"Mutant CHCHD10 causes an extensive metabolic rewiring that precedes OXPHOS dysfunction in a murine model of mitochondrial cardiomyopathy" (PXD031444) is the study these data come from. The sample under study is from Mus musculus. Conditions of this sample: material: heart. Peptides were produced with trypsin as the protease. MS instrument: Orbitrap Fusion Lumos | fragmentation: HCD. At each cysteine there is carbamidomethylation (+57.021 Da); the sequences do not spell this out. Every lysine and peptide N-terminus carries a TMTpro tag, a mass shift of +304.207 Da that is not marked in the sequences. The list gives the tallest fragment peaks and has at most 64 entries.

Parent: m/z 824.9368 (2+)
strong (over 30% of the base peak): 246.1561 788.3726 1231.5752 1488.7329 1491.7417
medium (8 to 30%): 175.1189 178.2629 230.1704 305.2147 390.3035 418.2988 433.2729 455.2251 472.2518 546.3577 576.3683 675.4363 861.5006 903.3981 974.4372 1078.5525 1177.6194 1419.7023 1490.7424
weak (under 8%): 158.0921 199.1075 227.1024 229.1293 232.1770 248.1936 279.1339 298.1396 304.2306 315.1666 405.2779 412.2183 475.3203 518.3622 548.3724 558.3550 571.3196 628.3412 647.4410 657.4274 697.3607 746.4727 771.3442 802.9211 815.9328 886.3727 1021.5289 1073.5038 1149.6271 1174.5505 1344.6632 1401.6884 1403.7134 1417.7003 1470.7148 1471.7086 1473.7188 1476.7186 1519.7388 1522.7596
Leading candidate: LGTVADCGVPEAR [firm, 99%]
PTMs: only the fixed ones; Explained intensity: 65%; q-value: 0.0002; Protein's organism: Mus musculus; Precursor neutral mass: 1647.859 Da; Order taken from the database: P10-E11
Fragment assignments: y7 = 788.37, y2 = 246.16, y12 = 1231.58, y4 = 472.25, b1 = 418.30, y4-17 = 455.23, b6 = 861.50, y1 = 175.12, b8 = 1078.55, a1 = 390.30, b9 = 1177.62, whole tag = 305.21, y9 = 974.44, b4 = 675.44, b3 = 576.37, y8 = 903.40, b2 = 475.32, internal PE = 227.10, b5 = 746.47, a9 = 1149.63, y6 = 628.34, y10 = 1073.50, y11 = 1174.55, precursor-18^2+ = 815.93, internal PEA = 298.14, y7-17 = 771.34, b7 = 1021.53, b4-18 = 657.43, a4 = 647.44, y5 = 571.32, y1-17 = 158.09, a3 = 548.37, b11 = 1403.71, y2-17 = 229.13, internal PE-28 = 199.11, y8-17 = 886.37, b3-18 = 558.36